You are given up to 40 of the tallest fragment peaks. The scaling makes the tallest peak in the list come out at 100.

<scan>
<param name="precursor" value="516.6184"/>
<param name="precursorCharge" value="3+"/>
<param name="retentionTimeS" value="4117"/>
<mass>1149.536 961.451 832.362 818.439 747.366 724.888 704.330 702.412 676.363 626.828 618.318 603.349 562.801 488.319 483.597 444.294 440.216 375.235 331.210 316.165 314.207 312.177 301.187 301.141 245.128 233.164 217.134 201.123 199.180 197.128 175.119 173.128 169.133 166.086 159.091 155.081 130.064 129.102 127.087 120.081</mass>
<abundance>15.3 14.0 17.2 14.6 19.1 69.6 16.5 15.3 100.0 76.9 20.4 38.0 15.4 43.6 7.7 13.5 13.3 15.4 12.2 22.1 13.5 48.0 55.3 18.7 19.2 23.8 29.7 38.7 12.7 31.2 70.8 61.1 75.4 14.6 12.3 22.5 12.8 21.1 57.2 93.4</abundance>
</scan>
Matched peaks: 169.13: a2 | 173.13: internal TV-CO | 175.12: y1 | 197.13: b2 | 201.12: internal TV | 314.21: internal LTV | 375.24: y3 | 483.60: y13³⁺ | 488.32: y4 | 562.80: y10²⁺ | 603.35: y5 | 618.32: y11-NH3²⁺ | 626.83: y11²⁺ | 676.36: y12²⁺ | 702.41: y6 | 724.89: y13²⁺ | 747.37: b7
What it could be:
1) VPVQDVSVVDLTVR, carrying a sodium ion in place of a proton (+21.982 Da) at an undetermined site: very likely
Source protein: Glyceraldehyde-3-phosphate dehydrogenase (DPMN_123012, A0A9D4GTI0)
Location: 235-248
Organism: Dreissena polymorpha
Observed mass: 1546.833 Da

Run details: The origin of the sample is Dreissena polymorpha. Digestion: trypsin. Instrument for these spectra: Q Exactive HF.